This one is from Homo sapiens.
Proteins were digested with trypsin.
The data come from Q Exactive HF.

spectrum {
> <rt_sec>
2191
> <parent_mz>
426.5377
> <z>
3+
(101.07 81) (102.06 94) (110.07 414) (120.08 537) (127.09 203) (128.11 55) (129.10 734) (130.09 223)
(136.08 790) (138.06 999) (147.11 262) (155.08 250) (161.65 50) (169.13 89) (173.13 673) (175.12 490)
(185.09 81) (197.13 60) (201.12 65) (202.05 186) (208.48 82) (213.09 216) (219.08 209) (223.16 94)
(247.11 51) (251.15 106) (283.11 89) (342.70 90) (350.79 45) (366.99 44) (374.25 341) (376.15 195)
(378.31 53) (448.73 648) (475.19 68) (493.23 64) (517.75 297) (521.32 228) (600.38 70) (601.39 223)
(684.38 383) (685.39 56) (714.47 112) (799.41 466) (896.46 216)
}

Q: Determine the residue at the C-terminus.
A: R = arginine.

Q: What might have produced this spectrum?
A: AM(ox)YPDYFAKR
Confidence: 0.99
Runners-up: nothing close

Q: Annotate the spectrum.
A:
175.12 y_1
374.25 y_3
521.32 y_4
684.38 y_5
342.70 y_5²⁺
799.41 y_6
896.46 y_7
448.73 y_7²⁺
219.08 b_2
155.08 b_2-CH4SO
185.09 int(PD-CO)
213.09 int(PD)
376.15 int(YPD)
120.08 F immonium
136.08 Y immonium

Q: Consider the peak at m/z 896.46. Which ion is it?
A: That's y_7 at m/z 896.46, in other words the last 7 residues (PDYFAKR), charge 1+.

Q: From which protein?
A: NADH dehydrogenase [ubiquinone] 1 beta subcomplex subunit 9 (NDUFB9, Q9Y6M9), residues 113 to 122.

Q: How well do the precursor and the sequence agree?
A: Referenced to the computed m/z of 426.5376, the error is +0.2 ppm.